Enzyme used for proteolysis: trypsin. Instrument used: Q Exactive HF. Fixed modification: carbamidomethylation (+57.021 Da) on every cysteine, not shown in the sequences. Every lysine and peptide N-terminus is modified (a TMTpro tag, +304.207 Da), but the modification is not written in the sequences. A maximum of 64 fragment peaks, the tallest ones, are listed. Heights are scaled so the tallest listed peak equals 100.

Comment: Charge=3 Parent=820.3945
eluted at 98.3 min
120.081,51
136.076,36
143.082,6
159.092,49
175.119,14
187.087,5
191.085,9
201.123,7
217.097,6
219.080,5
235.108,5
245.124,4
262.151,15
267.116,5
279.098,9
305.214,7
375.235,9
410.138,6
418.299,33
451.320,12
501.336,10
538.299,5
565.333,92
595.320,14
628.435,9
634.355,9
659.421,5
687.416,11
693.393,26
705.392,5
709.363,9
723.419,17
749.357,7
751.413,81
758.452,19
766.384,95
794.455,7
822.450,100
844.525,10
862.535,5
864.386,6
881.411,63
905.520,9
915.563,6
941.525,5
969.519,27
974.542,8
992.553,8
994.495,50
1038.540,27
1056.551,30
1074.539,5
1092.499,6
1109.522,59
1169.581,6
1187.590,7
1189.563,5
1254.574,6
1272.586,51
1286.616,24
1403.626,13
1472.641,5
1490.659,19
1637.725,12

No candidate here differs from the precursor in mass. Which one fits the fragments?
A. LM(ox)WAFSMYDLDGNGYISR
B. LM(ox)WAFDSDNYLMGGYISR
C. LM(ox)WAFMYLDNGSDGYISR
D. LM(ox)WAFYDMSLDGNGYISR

A
The b and y ions that match come to 21 for A, 13 for B, 12 for C and 16 for D.

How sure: 99%
Labelled peaks:
- immonium F, 120.08
- immonium Y, 136.08
- immonium W, 159.09
- y1, 175.12
- internal SM-CO, 191.09
- internal IS, 201.12
- internal FS-H2O, 217.10
- internal SM, 219.08
- internal FS, 235.11
- y2-NH3, 245.12
- y2, 262.15
- internal YD, 279.10
- cleaved tag, 305.21
- y3, 375.24
- internal MYD, 410.14
- b1, 418.30
- b2-CH4SO, 501.34
- y4, 538.30
- b2, 565.33
- y5, 595.32
- b3-CH4SO, 687.42
- y6, 709.36
- a3, 723.42
- y7-NH3, 749.36
- b3, 751.41
- b4-CH4SO, 758.45
- y7, 766.38
- a4, 794.46
- b4, 822.45
- y8-NH3, 864.39
- y8, 881.41
- b5-CH4SO, 905.52
- a5, 941.53
- b5, 969.52
- b6-CH4SO, 992.55
- y9, 994.50
- b6-H2O, 1038.54
- b6, 1056.55
- y10-NH3, 1092.50
- y10, 1109.52
- b7-H2O, 1169.58
- b7, 1187.59
- y11-H2O, 1254.57
- y11, 1272.59
- y12, 1403.63
- y13-H2O, 1472.64
- y13, 1490.66
- y14, 1637.73